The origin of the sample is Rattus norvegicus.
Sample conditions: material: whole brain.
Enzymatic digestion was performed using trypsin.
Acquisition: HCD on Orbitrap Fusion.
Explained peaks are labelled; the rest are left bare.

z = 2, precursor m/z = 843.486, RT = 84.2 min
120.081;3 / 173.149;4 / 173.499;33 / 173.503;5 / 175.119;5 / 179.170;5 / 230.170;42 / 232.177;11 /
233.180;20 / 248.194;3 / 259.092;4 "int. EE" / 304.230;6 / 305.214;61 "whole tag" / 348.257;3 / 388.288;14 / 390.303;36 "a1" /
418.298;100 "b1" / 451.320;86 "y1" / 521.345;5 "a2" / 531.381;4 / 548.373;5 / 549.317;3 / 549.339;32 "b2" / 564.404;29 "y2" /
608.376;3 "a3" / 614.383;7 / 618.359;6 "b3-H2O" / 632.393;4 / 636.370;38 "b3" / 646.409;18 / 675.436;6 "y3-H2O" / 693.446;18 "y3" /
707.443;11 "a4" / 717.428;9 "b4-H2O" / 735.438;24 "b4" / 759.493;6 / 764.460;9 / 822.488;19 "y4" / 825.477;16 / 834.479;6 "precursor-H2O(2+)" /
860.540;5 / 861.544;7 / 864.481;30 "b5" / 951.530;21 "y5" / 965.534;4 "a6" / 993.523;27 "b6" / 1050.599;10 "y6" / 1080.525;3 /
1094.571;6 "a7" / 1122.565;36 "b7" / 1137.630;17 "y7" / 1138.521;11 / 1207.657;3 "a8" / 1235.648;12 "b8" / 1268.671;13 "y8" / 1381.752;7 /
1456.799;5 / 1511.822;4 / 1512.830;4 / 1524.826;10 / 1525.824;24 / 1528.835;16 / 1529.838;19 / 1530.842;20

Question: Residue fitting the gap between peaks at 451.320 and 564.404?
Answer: The difference is 113.084, which corresponds to leucine or isoleucine (L/I), residue mass 113.084.

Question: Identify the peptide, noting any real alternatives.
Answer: (tmtpro)-LMSVEEELK(tmtpro) - very strong

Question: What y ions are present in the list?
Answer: y1, y2, y3, y4, y5, y6, y7 and y8.

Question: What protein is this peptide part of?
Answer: Disabled homolog 2-interacting protein (Dab2ip, Q6P730), residues 913 to 921.

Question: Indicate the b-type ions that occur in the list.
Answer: b1, b2, b3, b4, b5, b6, b7 and b8.

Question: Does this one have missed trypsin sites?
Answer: No, none.